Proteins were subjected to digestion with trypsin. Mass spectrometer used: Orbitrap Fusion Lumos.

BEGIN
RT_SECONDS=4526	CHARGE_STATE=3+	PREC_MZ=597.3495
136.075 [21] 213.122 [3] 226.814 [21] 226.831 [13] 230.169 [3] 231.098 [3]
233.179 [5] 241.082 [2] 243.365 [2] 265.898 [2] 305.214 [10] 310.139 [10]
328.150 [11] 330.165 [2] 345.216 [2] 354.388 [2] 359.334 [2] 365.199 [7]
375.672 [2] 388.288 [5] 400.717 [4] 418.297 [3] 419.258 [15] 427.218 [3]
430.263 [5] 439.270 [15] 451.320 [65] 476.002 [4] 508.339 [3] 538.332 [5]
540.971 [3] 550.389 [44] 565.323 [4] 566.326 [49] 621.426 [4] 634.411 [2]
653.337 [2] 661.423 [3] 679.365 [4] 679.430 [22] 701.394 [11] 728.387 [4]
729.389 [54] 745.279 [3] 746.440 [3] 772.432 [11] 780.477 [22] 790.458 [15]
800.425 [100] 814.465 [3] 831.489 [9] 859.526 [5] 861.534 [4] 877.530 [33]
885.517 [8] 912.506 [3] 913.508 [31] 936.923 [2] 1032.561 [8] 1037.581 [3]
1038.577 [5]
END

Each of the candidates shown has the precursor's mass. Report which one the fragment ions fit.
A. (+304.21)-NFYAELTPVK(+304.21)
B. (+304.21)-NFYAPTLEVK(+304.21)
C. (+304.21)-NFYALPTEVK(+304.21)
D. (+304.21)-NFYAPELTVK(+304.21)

Option: C; peptide: (+304.21)-NFYALPTEVK(+304.21). Ion matches (b and y): 6 for A, 7 for B, 11 for C and 6 for D.

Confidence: 0.99
Explained peaks:
136.075 Imm-Y
231.098 internal TE
305.214 cleaved tag
310.139 internal PTE-H2O
328.150 internal PTE
330.165 internal TEV
419.258 b1
427.218 internal PTEV
430.263 y5-H2O^2
439.270 y5^2
451.320 y1
538.332 a2
550.389 y2
566.326 b2
661.423 y3-H2O
679.430 y3
701.394 a3
729.389 b3
772.432 a4
780.477 y4
800.425 b4
859.526 y5-H2O
877.530 y5
885.517 a5
913.508 b5